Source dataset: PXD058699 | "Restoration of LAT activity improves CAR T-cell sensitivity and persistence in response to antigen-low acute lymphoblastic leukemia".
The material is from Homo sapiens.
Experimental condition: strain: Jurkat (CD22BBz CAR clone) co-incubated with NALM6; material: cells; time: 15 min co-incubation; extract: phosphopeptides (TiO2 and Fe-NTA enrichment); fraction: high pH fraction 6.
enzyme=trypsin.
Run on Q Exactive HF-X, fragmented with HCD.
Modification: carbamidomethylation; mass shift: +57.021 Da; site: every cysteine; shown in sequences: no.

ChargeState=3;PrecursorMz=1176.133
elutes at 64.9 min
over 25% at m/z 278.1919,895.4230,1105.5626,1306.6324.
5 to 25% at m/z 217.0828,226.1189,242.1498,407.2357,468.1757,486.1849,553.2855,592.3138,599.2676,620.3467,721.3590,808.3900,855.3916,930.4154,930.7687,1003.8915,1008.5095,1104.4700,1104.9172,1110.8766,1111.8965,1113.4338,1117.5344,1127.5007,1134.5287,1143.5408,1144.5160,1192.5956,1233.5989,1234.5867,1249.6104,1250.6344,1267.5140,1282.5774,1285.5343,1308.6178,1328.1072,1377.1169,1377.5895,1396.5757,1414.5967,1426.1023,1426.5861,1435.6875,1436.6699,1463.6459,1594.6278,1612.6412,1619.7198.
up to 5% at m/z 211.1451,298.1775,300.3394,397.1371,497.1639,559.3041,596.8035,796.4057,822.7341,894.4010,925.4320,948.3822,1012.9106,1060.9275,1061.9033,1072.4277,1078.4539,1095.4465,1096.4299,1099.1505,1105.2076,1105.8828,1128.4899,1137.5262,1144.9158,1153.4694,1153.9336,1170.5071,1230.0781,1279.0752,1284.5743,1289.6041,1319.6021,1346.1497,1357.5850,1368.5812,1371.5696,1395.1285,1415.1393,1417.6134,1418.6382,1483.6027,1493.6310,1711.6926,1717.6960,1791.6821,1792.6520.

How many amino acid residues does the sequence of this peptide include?
It contains 31 residues.

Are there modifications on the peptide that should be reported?
Modified: yes (oxidation on M7, a heavy SILAC label on R10, phosphorylation on S13, phosphorylation on S16 and a heavy SILAC label on R31).

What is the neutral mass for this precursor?
Take the m/z, subtract 1.00728, multiply what remains by 3, and you get 3525.377 Da.

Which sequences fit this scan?
ESESALM[Oxidation]EDR[Label:13C(6)]DES[Phospho]EVS[Phospho]DEGGSPISSEGQEPR[Label:13C(6)]
P(correct): 90%
Could also be: ESES[Phospho]ALM[Oxidation]EDR[Label:13C(6)]DESEVS[Phospho]DEGGSPISSEGQEPR[Label:13C(6)] [5%]
The fragments leave the site open.

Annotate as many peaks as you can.
211.1451 is int. PI, 217.0828 is b2, 278.1919 is y2, 298.1775 is int. SPI, 407.2357 is y3, 486.1849 is b5-H2O, 553.2855 is y10²⁺, 592.3138 is y5, 596.8035 is y11²⁺, 599.2676 is b6-H2O, 721.3590 is y6, 808.3900 is y7, 895.4230 is y8, 1008.5095 is y9, 1061.9033 is b18-H3PO4²⁺, 1105.5626 is y10, 1110.8766 is b18²⁺, 1153.4694 is b10-NH3, 1170.5071 is b10, 1192.5956 is y11, 1249.6104 is y12, 1267.5140 is b11-H2O, 1285.5343 is b11, 1289.6041 is y13-NH3, 1306.6324 is y13, 1396.5757 is b12-H2O, 1414.5967 is b12, 1418.6382 is y14-NH3, 1435.6875 is y14, 1483.6027 is b13-H3PO4, 1612.6412 is b14-H3PO4, 1619.7198 is y16-H3PO4, 1711.6926 is b15-H3PO4, 1717.6960 is y16, 1791.6821 is b15-H2O, 1792.6520 is b15-NH3

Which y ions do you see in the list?
y2, y3, y5, y6, y7, y8, y9, y10, y11, y12, y13, y14 and y16.

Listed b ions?
b2, b10, b11, b12 and b18.

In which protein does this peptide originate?
Cyclin-G-associated kinase (GAK, O14976), residues 814 to 844.